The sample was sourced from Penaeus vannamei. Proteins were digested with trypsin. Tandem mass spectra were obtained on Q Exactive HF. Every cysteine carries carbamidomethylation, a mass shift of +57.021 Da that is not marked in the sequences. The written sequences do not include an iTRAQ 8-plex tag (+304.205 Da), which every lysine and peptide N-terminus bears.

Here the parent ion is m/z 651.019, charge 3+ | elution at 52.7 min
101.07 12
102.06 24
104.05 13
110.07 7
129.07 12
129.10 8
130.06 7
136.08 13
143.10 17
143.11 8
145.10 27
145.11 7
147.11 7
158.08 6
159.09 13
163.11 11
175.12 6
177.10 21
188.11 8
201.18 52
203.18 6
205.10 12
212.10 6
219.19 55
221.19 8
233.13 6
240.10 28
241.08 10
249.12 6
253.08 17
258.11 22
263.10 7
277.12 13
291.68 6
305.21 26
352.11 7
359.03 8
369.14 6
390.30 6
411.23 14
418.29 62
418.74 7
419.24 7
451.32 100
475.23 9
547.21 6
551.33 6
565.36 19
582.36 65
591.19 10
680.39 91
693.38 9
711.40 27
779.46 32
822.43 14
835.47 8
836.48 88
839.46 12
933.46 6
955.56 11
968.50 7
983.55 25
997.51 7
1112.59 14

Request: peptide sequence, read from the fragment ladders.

The precursor ion at m/z 651.019 carries charge 3+, so its neutral mass is 1950.035 Da.

Start at 19.018 (water plus a proton) and follow the y series from the C-terminus:
y1 451.32: +432.30 = K(+304.21)
y2 582.36: +131.04 = M
y3 711.40: +129.04 = E
y4 839.46: +128.06 = Q
y5 968.50: +129.04 = E
From: last y ion; to: whole peptide (MH+); difference: 982.54 = a gap, not read here

b series, N-terminal residue first, counted from a proton (1.007):
b1 418.29: +417.28 = L/I with the terminal +304.21
b2 565.36: +147.07 = F
b3 680.39: +115.03 = D
b4 779.46: +99.07 = V
b5 836.48: +57.02 = G
b6 983.55: +147.07 = F
b7 1112.59: +129.04 = E

IFDVGFEQEMK matches; calculated mass 1950.038 Da. The steps do not tell L from I, so the letters chosen there are not shown by the ladders.

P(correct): 0.99
Ions assigned: y1 451.32, b3 680.39, b5 836.48, y2 582.36, b1 418.29, b4 779.46, internal EQ-18 240.10, y3 711.40, cleaved tag 305.21, b6 983.55, E immonium 102.06, internal EQ 258.11, internal GF-28 177.10, b2 565.36, y4-18(2+) 411.23, b7 1112.59, y4-17 822.43, M immonium 104.05, internal FE 277.12, Q immonium 101.07, internal GF 205.10, y4 839.46, a6 955.56, y3-18 693.38, y5 968.50, internal FD 263.10, a1 390.30, y2(2+) 291.68, internal FE-28 249.12